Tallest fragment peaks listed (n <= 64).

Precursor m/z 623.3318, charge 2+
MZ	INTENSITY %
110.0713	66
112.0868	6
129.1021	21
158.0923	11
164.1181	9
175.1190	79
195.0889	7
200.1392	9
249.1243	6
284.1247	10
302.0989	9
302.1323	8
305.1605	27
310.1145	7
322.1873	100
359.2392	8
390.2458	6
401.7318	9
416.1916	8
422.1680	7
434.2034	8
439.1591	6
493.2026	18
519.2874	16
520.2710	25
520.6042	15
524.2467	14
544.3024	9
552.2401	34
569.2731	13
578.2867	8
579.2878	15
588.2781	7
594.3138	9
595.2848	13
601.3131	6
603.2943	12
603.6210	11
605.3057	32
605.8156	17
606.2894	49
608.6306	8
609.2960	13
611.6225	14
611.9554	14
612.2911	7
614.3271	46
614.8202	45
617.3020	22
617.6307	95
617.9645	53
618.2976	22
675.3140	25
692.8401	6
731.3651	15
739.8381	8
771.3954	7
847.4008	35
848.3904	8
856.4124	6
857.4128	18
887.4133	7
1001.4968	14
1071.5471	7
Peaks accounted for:
| m/z | ion |
|---|---|
| 112.0868 | R-NH3 immonium |
| 158.0923 | y1-NH3 |
| 175.1190 | y1 |
| 200.1392 | a2 |
| 359.2392 | y3 |
| 401.7318 | y7²⁺ |
| 614.3271 | precursor-H2O²⁺ |
| 614.8202 | precursor-NH3²⁺ |
| 887.4133 | b8 |
| 1001.4968 | y9-NH3 |
| 1071.5471 | b10 |
Top hit: QVSERTGELAR
Confidence: highly likely
Mods: none
Formula: C50H88N18O19
Precursor mass error: +1.4 ppm
Backbone bonds with an ion: 3 of 10
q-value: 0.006
Protein: Redoxin domain protein (Amuc_0260, B2UMF4)
Position in protein: 209-219
Observed mass: 1244.649 Da

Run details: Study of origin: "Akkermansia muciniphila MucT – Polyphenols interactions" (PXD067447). The sample was taken from Akkermansia muciniphila ATCC BAA-835. Recorded for this sample: strain: MucT (ATCC BAA-835); material: cells; medium: basal medium; treatment: vehicle control; time: 21 h. The peptides result from digestion with trypsin. Tandem mass spectra were obtained on Orbitrap Exploris 480 by means of HCD fragmentation.